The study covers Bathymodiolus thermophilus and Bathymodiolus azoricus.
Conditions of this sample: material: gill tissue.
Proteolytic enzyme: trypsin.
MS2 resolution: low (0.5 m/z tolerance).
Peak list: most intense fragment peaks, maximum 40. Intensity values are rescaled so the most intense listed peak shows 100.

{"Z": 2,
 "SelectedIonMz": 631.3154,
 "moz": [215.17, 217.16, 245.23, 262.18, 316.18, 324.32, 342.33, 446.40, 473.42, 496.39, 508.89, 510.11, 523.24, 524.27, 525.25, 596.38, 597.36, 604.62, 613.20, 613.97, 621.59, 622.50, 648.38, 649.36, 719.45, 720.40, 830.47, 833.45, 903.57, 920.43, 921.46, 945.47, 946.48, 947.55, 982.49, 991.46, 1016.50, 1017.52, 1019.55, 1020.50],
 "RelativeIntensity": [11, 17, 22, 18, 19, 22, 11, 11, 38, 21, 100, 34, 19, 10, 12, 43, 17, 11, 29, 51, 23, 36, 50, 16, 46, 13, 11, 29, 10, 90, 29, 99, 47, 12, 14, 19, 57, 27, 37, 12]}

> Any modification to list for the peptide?
The answer is no.

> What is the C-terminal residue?
Lysine, K.

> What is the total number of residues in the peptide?
A total of 12 residues.

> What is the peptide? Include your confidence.
ELVSNASDAIDK, 99%

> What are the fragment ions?
262.18 [y2]; 446.40 [y4]; 648.38 [y6]; 719.45 [y7]; 833.45 [y8]; 920.43 [y9]; 1019.55 [y10]; 342.33 [b3]; 245.23 [y2-NH3]; 324.32 [b3-H2O]; 525.25 [b5-H2O]; 596.38 [b6-H2O]; 982.49 [b10-H2O]; 215.17 [a2]; 622.50 [precursor-H2O^2]; 649.36 [y6 13C]; 720.40 [y7 13C]; 921.46 [y9 13C]; 1020.50 [y10 13C]

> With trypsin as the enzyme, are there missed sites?
Missed sites: 0.

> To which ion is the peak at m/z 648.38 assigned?
Ion y6 is the peak at m/z 648.38: the last 6 residues (SDAIDK), charge 1+.

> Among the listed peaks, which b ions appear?
b3.

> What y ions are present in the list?
y2, y4, y6, y7, y8, y9 and y10.